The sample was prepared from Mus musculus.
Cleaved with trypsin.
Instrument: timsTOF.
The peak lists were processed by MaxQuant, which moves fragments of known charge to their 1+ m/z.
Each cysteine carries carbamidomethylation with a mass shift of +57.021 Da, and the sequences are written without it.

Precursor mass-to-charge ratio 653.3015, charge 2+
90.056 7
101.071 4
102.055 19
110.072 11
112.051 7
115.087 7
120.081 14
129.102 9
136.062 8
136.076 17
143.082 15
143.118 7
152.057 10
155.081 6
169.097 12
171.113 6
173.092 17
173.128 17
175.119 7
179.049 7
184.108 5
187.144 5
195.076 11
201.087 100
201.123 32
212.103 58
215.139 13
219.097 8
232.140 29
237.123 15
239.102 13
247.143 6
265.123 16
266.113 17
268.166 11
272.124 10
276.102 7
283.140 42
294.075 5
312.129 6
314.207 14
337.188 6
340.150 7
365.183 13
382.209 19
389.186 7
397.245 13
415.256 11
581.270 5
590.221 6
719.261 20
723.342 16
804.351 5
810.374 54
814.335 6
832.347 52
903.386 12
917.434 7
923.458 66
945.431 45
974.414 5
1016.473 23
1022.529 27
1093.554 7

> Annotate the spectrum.
y1 +A	90.056
y2 +E	219.097
b3 +SSH	312.129
b5 +YD	590.221
b6 +E	719.261
b7 +L	832.347
b8 +L	945.431
b9 +A	1016.473
y2-H2O	201.087
y3-H2O	272.124
b7-H2O	814.335
a7	804.351
a8	917.434
imm(E)	102.055
imm(H)	110.072
imm(Y)	136.076

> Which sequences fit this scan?
1. SSHYDELLAAEA | 99%

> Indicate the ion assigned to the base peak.
The ion observed at m/z 201.087 is y2-H2O. It represents the last 2 residues (EA), charge 1+ after loss of water.

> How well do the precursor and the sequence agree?
A theoretical m/z of 653.3015 puts the error at 0.0 ppm.

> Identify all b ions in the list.
b3, b5, b6, b7, b8 and b9.

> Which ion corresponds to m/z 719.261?
m/z 719.261: b6, the first 6 residues (SSHYDE), charge 1+.